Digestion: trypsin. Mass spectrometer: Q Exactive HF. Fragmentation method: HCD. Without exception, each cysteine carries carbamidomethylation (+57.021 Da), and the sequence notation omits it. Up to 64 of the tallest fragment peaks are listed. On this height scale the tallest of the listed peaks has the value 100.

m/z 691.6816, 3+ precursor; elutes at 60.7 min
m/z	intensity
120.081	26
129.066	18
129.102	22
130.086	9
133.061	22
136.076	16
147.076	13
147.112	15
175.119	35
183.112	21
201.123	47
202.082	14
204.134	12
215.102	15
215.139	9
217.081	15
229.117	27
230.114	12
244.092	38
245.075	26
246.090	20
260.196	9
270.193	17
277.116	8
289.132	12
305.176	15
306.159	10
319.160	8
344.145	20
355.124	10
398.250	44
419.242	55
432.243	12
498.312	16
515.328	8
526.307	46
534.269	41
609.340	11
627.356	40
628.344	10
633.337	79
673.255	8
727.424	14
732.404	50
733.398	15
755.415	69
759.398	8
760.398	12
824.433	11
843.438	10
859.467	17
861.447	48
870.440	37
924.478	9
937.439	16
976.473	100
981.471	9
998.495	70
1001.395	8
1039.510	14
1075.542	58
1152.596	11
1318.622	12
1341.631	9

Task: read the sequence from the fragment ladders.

Given a precursor m/z of 691.6816 and a charge of 3+, the neutral mass equals 2072.023 Da.

The y-ion series, read from the C-terminus, with a start of 19.018 (water plus a proton):
y1 175.119: +156.101 = R
y2 306.159: +131.040 = M
y3 419.242: +113.083 = L/I
y4 534.269: +115.027 = D
y5 633.337: +99.068 = V
y6 732.404: +99.067 = V
y7 861.447: +129.043 = E
y8 976.473: +115.026 = D
y9 1075.542: +99.069 = V
y11 1318.622: +243.080 = a gap that could be D + Q, or E + N
Subtracting the last y ion from MH+: 754.41 = unidentified residues

b series | from N-terminus | start H+ (1.007):
b2 270.193: +269.186 = a gap that could be L/I + R
b3 398.250: +128.057 = Q
b4 526.307: +128.057 = Q
b5 627.356: +101.049 = T
b6 755.415: +128.059 = Q
b7 870.440: +115.025 = tentatively D
b8 998.495: +128.055 = Q
b? 1341.631: +343.136 = unidentified residues

Reading, N- to C-terminus: [gap 269.186]QQTQ[gap 115.025]QVDEVVDLMR (unresolved stretches are given as masses). I and L are not distinguished.

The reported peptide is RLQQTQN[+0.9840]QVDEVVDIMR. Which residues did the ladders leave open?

- RL: calculated 269.185, observed 269.186
- N[+0.9840]: calculated 115.027, observed 115.025
Total: 2072.032 Da calculated, 2072.023 Da from the precursor.

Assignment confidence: 99%
Assigned peaks:
976.473: y8
633.337: y5
998.495: b8
755.415: b6
1075.542: y9
419.242: y3
732.404: y6
861.447: y7
201.123: internal-EV-CO
526.307: b4
398.250: b3
534.269: y4
627.356: b5
244.092: internal-QN[+0.9840]
870.440: b7
175.119: y1
229.117: internal-EV
245.075: internal-DE
344.145: internal-VDE
270.193: b2
498.312: a4
215.102: internal-VD
305.176: b5-H2O++
217.081: internal-DE-CO
230.114: internal-QT
1318.622: y11
289.132: y2-NH3
609.340: b5-H2O
306.159: y2
843.438: y7-H2O
981.471: b8-NH3
1341.631: b11